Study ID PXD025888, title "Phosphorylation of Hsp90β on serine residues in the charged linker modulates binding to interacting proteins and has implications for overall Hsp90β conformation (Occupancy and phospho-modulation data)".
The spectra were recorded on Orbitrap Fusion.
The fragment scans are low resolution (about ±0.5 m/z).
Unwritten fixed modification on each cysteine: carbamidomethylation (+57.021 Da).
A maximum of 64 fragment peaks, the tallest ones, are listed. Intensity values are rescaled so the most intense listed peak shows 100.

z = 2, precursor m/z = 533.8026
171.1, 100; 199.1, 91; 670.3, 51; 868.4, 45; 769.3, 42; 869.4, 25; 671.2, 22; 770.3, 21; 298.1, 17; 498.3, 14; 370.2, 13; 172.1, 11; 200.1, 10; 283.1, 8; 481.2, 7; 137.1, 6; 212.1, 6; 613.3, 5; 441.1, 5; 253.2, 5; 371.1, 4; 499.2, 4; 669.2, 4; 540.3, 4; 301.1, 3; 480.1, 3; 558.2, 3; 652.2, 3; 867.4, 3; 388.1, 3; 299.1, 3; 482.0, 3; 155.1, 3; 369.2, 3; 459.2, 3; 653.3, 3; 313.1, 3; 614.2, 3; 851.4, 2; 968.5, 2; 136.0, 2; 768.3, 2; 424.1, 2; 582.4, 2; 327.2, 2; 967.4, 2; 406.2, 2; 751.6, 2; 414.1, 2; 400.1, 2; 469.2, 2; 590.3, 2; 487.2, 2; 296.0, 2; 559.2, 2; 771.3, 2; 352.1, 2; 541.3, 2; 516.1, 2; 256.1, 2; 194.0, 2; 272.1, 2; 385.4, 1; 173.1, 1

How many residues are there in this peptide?
The peptide is 11 residues long.

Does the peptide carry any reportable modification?
Yes. Modification entry: a heavy SILAC label on K11.

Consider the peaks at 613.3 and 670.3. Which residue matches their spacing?
The difference is 57.0, which corresponds to glycine (G), residue mass 57.0.

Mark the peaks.
155.1 (y1), 212.1 (y2), 283.1 (y3), 370.2 (y4), 498.3 (y5), 613.3 (y6), 670.3 (y7), 769.3 (y8), 868.4 (y9), 967.4 (y10), 199.1 (b2), 298.1 (b3), 137.1 (y1-H2O), 480.1 (y5-H2O), 481.2 (y5-NH3), 652.2 (y7-H2O), 851.4 (y9-NH3), 171.1 (a2), 369.2 (a4), 371.1 (y4 isotope), 482.0 (y5-NH3 isotope), 499.2 (y5 isotope), 614.2 (y6 isotope), 671.2 (y7 isotope), 770.3 (y8 isotope), 869.4 (y9 isotope)

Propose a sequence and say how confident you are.
VVVVGDQSAGK[+8.0142]
Reliability: almost certain, 99%